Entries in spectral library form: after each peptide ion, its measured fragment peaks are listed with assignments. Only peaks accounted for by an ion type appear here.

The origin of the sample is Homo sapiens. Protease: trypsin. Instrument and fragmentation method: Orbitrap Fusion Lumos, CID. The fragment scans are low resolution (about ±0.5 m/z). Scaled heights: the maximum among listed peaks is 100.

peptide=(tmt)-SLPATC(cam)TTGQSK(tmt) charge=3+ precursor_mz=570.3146
375.4	8	y5²⁺
376.3	62	y1
377.2	6	y1 M+1
421.4	5	b6-H2O²⁺
426.0	8	y6²⁺
430.5	10	b6²⁺
463.3	37	y2
464.3	11	y2 M+1
481.1	13	b7²⁺
522.4	73	b8-H2O²⁺
531.5	19	b8²⁺
550.9	55	b9-H2O²⁺
564.4	54	precursor-H2O³⁺
591.3	13	y3
592.3	4	y3 M+1
615.0	14	b10-H2O²⁺
624.1	24	b10²⁺
648.4	28	y4
649.5	12	y4 M+1
658.3	6	b11-H2O²⁺
667.6	100	b11²⁺
697.2	30	y11²⁺
699.3	6	b5
749.5	5	y5
960.5	13	b7
1118.5	5	b9
Est. probability: 0.99

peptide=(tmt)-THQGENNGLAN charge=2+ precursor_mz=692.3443
468.3	5	b2
505.8	6	b7²⁺
534.3	37	b8²⁺
568.2	6	a3
582.1	10	b9-H2O²⁺ or b9-NH3²⁺
590.8	68	b9²⁺
596.4	5	b3
617.7	14	b10-NH3²⁺ or b10-H2O²⁺
626.5	100	b10²⁺
653.4	1	b4
683.8	62	precursor-H2O²⁺
782.4	6	b5
896.5	5	b6
916.5	2	y9
1010.5	4	b7
1067.5	2	b8
1180.6	2	b9
Est. probability: 0.99